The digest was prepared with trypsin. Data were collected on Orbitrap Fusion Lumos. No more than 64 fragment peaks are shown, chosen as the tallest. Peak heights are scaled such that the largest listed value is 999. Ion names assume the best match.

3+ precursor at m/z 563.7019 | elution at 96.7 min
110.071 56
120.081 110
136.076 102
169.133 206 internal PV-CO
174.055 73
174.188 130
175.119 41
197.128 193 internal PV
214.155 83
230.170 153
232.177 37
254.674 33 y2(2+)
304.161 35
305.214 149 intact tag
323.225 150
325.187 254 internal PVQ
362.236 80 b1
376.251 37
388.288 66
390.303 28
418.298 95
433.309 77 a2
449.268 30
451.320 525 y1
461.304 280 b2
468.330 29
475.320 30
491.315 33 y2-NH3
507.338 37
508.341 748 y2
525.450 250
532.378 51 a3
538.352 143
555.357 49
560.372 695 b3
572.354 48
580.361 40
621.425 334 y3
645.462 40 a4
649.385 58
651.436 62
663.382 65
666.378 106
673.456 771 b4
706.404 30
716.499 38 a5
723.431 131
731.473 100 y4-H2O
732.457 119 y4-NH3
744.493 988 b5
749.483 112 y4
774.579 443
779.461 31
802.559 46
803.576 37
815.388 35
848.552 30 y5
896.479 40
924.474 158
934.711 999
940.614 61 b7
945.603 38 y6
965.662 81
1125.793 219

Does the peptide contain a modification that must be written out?
Yes, it is modified: a TMTpro tag on the N-terminus and a TMTpro tag on K11.

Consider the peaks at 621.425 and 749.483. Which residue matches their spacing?
Peak-to-peak difference 128.058; matches glutamine (Q), residue mass 128.059.

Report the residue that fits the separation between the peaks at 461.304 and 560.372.
The observed gap, 99.068, agrees with the residue mass of valine (V), 99.068.

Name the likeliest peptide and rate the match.
[TMTpro]-GVVLAPVQLGK[TMTpro]
Confidence: very strong, 99%
Could also be: none

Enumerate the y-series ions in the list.
y1, y2, y3, y4, y5 and y6.

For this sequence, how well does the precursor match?
Since the calculated m/z is 563.7021, the error works out to -0.4 ppm.

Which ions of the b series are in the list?
b1, b2, b3, b4, b5 and b7.